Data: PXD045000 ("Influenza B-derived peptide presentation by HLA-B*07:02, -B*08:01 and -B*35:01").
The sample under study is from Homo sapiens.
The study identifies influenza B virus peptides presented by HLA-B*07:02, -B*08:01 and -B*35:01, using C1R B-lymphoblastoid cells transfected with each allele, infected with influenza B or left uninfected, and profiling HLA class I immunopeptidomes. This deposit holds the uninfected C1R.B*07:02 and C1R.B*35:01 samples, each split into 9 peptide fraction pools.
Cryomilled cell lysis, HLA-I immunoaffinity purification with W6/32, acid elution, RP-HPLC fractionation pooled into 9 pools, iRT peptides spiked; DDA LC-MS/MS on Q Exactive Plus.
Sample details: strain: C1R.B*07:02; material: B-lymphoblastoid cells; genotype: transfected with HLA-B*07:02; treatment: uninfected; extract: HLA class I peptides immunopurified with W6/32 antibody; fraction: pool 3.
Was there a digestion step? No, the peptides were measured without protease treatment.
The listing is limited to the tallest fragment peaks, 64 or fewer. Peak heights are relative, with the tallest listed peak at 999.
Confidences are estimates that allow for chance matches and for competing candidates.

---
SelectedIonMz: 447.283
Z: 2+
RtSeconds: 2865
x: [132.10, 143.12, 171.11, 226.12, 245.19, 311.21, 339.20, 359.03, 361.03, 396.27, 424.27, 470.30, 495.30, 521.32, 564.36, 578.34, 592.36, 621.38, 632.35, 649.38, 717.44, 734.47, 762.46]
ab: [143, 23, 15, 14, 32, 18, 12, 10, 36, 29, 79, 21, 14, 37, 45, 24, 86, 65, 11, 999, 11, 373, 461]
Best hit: LPGRAPGIL (0.98)
Modified residues: none
Formula: C41H72N12O10
Monoisotopic mass: 892.5494 Da
Share of listed intensity explained: 95%
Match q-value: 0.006
Source protein: Spermatogenesis-associated protein 31E1 (SPATA31E1, Q6ZUB1)
Species: Homo sapiens
Observed mass: 892.551 Da
Residues the ladder does not order: L1-R4
Ions assigned:
* 132.10 = y1 +L
* 245.19 = y2 +I
* 470.30 = y5 +APG
* 424.27 = b4
* 495.30 = b5 +A
* 592.36 = b6 +P
* 649.38 = b7 +G
* 762.46 = b8 +I
* 632.35 = b7-NH3
* 396.27 = a4
* 564.36 = a6
* 621.38 = a7
* 734.47 = a8
* 143.12 = internal GI-CO
* 171.11 = internal GI
* 226.12 = internal APG
* 339.20 = internal APGI